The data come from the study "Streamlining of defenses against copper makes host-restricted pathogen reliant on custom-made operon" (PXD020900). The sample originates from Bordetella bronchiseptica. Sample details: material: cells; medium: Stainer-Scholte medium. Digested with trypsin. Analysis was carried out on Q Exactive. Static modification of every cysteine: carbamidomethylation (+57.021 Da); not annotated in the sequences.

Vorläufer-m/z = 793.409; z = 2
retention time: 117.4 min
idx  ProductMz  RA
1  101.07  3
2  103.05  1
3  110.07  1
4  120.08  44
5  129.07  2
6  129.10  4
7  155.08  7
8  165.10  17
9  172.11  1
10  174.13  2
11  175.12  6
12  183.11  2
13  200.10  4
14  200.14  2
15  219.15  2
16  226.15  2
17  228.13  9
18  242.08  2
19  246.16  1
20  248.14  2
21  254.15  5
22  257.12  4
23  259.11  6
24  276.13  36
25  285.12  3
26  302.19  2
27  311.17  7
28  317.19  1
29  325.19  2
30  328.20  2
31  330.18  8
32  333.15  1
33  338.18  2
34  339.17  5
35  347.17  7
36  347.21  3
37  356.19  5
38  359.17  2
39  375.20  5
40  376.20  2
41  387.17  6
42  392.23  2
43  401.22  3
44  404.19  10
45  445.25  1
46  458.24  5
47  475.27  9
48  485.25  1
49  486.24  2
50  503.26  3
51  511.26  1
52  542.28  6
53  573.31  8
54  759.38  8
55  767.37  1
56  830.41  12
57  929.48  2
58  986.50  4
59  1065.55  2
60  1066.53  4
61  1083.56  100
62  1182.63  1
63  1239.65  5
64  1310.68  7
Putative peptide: FQAGVPGVAGEGAQAAR (high, 99%)
Modifications: none
Molecular formula: C68H108N22O22
Theoretical neutral mass: 1584.8009 Da
Backbone bonds with an ion: 13 of 16
Protein: Phosphoribosylformylglycinamidine synthase (purL, A0ABR4RA34)
Position in protein: 280-296
Observed mass: 1584.803 Da
Residues whose order the peaks leave open: F1-Q2, G10-E11, G12-A13
What each peak is:
1083.56: y12
120.08: Imm-F
276.13: b2
830.41: y9
404.19: b4
228.13: int AGV
475.27: a5
573.31: y6
759.38: y8
311.17: int GVPG
1310.68: y15
347.17: b3
155.08: int PG
387.17: b4-NH3
175.12: y1
259.11: b2-NH3
542.28: y12++
1239.65: y14
356.19: int QAGV
254.15: int GVP
257.12: int QAG
986.50: y11
200.10: int QA
1066.53: y12-NH3
503.26: b5
101.07: Imm-Q
325.19: int AGVP
929.48: y10
248.14: a2
376.20: a4
486.24: b5-NH3
129.07: int AG
1065.55: y12-H2O
317.19: y3
445.25: y4
172.11: int QA-CO
1182.63: y13
485.25: b5-H2O
246.16: y2